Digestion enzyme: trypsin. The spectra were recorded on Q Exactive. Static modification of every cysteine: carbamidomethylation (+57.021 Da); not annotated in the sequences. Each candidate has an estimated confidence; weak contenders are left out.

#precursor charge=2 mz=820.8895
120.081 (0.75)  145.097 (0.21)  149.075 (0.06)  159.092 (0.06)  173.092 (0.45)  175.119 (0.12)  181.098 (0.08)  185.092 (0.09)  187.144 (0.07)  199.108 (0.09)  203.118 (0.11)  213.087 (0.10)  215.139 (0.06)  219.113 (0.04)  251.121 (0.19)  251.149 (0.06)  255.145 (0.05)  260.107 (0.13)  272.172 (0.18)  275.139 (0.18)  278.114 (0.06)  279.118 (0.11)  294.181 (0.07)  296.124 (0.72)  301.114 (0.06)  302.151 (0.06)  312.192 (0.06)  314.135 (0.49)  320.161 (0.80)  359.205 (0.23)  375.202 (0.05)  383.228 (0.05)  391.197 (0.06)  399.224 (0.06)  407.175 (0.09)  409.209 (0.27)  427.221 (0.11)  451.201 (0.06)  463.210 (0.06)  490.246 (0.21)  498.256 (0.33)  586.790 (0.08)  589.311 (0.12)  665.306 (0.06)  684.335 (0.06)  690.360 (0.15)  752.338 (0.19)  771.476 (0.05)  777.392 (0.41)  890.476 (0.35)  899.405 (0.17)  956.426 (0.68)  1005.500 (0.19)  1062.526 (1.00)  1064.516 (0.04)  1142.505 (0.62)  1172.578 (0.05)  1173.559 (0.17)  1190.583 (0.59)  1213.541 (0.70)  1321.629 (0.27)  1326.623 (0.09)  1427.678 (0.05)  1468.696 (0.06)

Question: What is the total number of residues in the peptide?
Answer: Residues: 15.

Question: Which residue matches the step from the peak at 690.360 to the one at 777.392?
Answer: With a residue mass of 87.032, serine (S) matches the gap of 87.032.

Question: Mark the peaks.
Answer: imm(F) (120.081) | a2 (145.097) | b2 (173.092) | y1 (175.119) | internal SP (185.092) | internal AF (219.113) | internal FM-CO (251.121) | y2-NH3 (255.145) | internal MQ (260.107) | y2 (272.172) | internal FM (279.118) | internal QGD (301.114) | b3-H2O (302.151) | b3 (320.161) | y3 (359.205) | internal FMQ (407.175) | b4 (451.201) | y4 (490.246) | y11-H2O²⁺ (586.790) | y5 (589.311) | y6 (690.360) | y7 (777.392) | y8 (890.476) | y9 (1005.500) | y10 (1062.526) | y11-H2O (1172.578) | y11-NH3 (1173.559) | y11 (1190.583) | y12 (1321.629) | y13 (1468.696)

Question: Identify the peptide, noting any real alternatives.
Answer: TAFMQGDLSTVMSPR (confident)

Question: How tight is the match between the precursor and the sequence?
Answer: Against the calculated m/z of 820.8922, the error is -3.3 ppm.

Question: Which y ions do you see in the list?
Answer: y1, y2, y3, y4, y5, y6, y7, y8, y9, y10, y11, y12 and y13.

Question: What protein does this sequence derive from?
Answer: Cobaltochelatase subunit CobS (Pden_2189, A1B437), residues 253 to 267.